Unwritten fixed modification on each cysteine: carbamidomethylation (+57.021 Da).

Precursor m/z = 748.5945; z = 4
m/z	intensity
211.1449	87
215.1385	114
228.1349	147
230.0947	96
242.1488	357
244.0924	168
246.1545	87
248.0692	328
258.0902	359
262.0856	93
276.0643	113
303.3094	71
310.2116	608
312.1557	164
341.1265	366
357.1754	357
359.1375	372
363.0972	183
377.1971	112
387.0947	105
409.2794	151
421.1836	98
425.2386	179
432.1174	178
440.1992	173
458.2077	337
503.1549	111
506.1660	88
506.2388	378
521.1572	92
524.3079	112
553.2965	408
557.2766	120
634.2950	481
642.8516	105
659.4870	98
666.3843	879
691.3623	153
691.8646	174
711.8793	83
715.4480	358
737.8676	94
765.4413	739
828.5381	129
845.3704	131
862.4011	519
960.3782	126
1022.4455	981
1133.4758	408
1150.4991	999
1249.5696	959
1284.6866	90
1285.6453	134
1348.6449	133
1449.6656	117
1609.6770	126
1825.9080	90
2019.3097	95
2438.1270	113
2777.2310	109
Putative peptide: LQDPVLVSCDSAPCTVVQCDLQEMAR (very high, 99%)
Elemental formula: C122H203N35O44S4 | Precursor mass error: -3.9 ppm | Intensity explained: 78% | Backbone bonds with an ion: 15 of 25 | Source protein: Integrin alpha-IIb (ITGA2B, P08514) | Position in protein: 903-928 | Species: Homo sapiens | Observed mass: 2990.349 Da
Identified fragments: 228.1349 (VQ internal), 230.0947 (PC-CO internal), 242.1488 (b2), 244.0924 (QD internal), 246.1545 (y2), 248.0692 (SC internal), 258.0902 (PC internal), 262.0856 (CT internal), 276.0643 (CD internal), 310.2116 (PVL internal), 312.1557 (DPV internal), 341.1265 (PCT-H2O internal), 357.1754 (b3), 359.1375 (PCT internal), 363.0972 (SCD internal), 377.1971 (y3), 409.2794 (PVLV internal), 425.2386 (DPVL internal), 458.2077 (PCTV internal), 506.2388 (y4), 553.2965 (b5), 557.2766 (PCTVV internal), 634.2950 (y5), 666.3843 (b6), 765.4413 (b7), 845.3704 (y7-NH3), 862.4011 (y7), 1022.4455 (y8), 1133.4758 (y9-NH3), 1150.4991 (y9), 1249.5696 (y10), 1348.6449 (y11), 1449.6656 (y12)

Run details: Organism: Homo sapiens. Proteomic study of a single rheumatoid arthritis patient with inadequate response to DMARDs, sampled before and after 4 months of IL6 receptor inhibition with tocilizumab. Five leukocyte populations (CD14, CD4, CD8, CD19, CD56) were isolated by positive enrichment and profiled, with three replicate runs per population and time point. The sample: clinical group: rheumatoid arthritis; material: CD56+ NK cells; treatment: tocilizumab; time: 4 months; method: LC-MS/MS Q Exactive. Proteolysis: trypsin. Ion dissociation was performed by HCD.